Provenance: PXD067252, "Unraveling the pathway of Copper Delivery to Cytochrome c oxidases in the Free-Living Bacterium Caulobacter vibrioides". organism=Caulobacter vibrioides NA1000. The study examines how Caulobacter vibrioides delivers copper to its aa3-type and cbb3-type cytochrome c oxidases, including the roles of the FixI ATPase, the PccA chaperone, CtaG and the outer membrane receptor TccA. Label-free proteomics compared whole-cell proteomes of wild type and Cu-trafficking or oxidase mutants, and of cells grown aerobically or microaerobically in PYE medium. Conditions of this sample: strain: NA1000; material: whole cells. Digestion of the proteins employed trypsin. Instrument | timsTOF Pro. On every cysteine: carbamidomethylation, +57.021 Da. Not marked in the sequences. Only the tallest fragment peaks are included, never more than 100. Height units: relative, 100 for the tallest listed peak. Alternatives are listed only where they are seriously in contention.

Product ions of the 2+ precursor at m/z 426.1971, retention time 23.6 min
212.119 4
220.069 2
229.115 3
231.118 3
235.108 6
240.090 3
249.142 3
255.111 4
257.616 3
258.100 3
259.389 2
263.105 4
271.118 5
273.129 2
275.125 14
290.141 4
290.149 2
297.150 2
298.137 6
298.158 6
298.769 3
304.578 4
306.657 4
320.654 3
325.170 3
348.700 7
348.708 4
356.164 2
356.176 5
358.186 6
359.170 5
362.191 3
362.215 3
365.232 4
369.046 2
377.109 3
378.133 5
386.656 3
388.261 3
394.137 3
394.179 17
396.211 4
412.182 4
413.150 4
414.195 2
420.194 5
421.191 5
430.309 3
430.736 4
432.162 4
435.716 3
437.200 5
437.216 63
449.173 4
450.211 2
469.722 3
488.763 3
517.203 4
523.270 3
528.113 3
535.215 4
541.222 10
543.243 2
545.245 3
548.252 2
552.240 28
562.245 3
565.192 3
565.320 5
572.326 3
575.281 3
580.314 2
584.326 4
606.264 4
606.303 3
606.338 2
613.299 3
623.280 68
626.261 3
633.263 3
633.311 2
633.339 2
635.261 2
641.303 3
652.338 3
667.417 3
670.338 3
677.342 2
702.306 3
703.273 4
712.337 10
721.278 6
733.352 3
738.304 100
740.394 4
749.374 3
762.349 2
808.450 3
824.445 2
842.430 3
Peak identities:
738.304  y6
623.280  y5
437.216  y3
552.240  y4
721.278  y6-NH3
420.194  y3-NH3
535.215  y4-NH3
229.115  b2
562.245  b5
290.149  y2
Top candidate: LDADFDR
Probability: 0.99
Modifications: none
Chemical formula: C36H54N10O14
Calculated monoisotopic mass: 850.3821 Da
Protein match: Aminoacyl-histidine dipeptidase (CCNA_03127, A0A0H3CE08)
Taxon: Caulobacter vibrioides
Order not shown by the fragments: D6-R7